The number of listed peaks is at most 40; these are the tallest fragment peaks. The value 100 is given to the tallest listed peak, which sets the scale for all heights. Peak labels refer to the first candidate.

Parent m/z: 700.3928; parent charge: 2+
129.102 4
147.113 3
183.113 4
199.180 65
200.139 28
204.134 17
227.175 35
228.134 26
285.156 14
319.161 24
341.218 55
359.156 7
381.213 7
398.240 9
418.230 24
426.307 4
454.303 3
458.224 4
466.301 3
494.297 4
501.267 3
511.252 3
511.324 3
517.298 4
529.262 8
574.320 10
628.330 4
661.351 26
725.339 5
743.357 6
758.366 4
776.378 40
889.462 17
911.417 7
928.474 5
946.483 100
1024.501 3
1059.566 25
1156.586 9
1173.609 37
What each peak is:
y10 946.48
a2 199.18
b3 341.22
y8 776.38
y12 1173.61
b2 227.18
internal IN-CO 200.14
internal IN 228.13
y7 661.35
y11 1059.57
y3 319.16
y4 418.23
y2 204.13
y9 889.46
internal NLG 285.16
y6 574.32
internal INLG 398.24
y12-NH3 1156.59
internal DSGV 359.16
y10-H2O 928.47
a4 426.31
y5 517.30
y8-H2O 758.37
y1-H2O 129.10
b5-NH3 494.30
b5 511.32
b4 454.30
y1 147.11
Match: LINLGIDSGVVDGK 0.99
PTMs: none | Theoretical neutral mass: 1398.7718 Da | Precursor mass error: -0.6 ppm | Bonds covered: 12 of 13 | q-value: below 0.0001 | Order not fixed by the main ion series: none

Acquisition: Sample origin: Flavobacterium johnsoniae UW101. Proteolysis was carried out with trypsin. Spectrometer: Orbitrap Fusion Lumos.